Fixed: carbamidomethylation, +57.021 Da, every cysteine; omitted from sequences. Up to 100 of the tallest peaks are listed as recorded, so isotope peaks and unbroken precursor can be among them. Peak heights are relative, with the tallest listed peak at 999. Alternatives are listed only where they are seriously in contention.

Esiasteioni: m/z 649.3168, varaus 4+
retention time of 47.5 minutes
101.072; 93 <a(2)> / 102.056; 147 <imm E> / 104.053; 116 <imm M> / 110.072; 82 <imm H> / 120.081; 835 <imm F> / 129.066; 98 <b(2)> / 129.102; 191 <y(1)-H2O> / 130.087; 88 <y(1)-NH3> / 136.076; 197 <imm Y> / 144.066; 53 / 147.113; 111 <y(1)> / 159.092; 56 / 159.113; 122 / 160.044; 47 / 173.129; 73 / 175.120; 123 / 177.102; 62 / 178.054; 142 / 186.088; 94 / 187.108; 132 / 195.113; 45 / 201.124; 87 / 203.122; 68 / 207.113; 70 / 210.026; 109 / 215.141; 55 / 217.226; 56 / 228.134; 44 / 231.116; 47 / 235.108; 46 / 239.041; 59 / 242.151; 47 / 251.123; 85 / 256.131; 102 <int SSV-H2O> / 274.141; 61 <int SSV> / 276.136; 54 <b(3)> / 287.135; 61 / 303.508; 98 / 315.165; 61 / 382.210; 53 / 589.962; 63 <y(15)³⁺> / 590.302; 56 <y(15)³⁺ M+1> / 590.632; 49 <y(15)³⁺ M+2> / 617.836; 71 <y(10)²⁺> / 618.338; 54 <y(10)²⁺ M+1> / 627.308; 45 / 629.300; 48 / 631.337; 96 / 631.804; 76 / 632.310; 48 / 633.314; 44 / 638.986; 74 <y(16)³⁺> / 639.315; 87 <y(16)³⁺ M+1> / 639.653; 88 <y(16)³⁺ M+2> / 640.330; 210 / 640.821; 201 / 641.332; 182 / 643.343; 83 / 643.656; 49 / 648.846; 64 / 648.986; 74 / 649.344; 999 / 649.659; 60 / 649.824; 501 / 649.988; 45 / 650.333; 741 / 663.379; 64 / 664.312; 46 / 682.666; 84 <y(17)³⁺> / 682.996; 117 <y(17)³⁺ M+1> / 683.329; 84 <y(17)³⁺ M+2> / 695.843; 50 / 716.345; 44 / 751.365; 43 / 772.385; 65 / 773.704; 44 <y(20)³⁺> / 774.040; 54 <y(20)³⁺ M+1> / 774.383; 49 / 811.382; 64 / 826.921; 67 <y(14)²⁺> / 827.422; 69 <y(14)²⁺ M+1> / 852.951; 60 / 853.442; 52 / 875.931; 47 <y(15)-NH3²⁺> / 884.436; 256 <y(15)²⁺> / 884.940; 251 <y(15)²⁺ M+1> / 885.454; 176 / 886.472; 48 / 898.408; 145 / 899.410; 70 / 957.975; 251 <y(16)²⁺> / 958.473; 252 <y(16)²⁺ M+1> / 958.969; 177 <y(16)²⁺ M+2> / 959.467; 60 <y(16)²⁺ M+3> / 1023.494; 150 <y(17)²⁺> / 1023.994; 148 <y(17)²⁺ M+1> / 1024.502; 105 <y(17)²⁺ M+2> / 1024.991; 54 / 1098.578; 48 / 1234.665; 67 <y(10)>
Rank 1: AGFSSVMFDGSHHPYEENIKLTK
Reliability: very likely
Modifications: none | Elemental formula: C116H172N30O36S | Error: +4.2 ppm | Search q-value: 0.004

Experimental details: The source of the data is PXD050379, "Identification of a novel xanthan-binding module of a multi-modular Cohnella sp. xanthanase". Sample species: Cohnella sp. Sample details: strain: 56 VKM B-36720; genome: JAZDQE000000000; material: culture supernatant (secretome); extract: in-gel tryptic digest. Digestion enzyme: trypsin. Instrument = Q Exactive HF; fragmentation = HCD.